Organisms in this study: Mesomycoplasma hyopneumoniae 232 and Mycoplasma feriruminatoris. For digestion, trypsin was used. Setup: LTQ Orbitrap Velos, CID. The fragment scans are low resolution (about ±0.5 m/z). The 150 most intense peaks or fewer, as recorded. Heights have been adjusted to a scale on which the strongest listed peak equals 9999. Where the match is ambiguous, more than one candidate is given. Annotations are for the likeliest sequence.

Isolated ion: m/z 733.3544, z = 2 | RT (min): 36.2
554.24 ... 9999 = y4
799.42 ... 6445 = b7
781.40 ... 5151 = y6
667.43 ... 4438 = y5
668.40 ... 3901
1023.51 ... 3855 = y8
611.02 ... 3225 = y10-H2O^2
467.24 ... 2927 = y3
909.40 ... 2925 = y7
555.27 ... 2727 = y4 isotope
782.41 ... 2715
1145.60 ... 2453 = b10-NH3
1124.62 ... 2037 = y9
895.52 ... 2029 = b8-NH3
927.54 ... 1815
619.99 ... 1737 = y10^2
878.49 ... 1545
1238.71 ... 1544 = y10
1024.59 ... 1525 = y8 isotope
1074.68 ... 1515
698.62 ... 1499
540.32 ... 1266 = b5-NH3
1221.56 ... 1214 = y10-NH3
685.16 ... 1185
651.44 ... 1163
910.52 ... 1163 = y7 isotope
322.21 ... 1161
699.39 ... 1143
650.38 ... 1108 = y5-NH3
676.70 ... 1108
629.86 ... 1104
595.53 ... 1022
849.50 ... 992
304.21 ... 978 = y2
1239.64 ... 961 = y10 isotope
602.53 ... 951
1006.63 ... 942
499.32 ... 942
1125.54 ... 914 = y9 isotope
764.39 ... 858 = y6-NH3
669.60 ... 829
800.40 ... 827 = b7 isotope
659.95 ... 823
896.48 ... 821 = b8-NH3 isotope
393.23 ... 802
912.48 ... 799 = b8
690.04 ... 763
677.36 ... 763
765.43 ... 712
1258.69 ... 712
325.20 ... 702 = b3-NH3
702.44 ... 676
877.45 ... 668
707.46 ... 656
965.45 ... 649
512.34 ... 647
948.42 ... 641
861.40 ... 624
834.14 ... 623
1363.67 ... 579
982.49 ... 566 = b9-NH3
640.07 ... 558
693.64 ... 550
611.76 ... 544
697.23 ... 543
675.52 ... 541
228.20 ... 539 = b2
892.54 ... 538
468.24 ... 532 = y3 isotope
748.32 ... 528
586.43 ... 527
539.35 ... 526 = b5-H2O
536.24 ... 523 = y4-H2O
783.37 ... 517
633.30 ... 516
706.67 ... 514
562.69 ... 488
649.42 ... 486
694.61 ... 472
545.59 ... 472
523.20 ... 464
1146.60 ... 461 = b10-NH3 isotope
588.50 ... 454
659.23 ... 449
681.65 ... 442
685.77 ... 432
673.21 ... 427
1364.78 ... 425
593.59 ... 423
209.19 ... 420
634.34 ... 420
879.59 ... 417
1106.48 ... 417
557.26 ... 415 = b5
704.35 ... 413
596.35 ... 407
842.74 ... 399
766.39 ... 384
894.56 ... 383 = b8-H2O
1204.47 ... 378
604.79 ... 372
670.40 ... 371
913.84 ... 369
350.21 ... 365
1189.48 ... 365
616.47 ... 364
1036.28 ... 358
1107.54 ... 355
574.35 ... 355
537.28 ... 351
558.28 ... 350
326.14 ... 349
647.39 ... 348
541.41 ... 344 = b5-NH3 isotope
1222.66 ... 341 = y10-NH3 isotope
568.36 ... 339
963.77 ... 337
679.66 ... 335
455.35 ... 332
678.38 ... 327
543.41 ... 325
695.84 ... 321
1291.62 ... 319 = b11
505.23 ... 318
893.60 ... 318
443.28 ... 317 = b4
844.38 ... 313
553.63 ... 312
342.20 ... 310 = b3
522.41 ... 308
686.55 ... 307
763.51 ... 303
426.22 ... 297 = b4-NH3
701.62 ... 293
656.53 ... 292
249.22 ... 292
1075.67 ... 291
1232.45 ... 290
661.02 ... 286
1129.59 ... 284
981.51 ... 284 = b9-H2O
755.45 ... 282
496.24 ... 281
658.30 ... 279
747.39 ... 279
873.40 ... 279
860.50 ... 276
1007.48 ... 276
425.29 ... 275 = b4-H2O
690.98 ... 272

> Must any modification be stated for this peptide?
No, there is none to report.

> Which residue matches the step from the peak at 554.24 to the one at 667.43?
The residue mass of leucine or isoleucine (L/I) is 113.08, which matches the gap of 113.19.

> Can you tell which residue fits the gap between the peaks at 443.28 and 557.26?
With a residue mass of 114.04, asparagine (N) matches the gap of 113.98.

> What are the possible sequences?
LNNTNQNLSYER
Estimated confidence: 0.99
Other possibilities: -

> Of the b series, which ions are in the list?
b2, b3, b4, b5, b7, b8 and b11.

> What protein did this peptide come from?
ABC transporter ATP binding protein (mhp611, Q5ZZU6, Mesomycoplasma hyopneumoniae), residues 16 to 27.

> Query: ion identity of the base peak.
At m/z 554.24: y4, corresponding to the last 4 residues (SYER), charge 1+.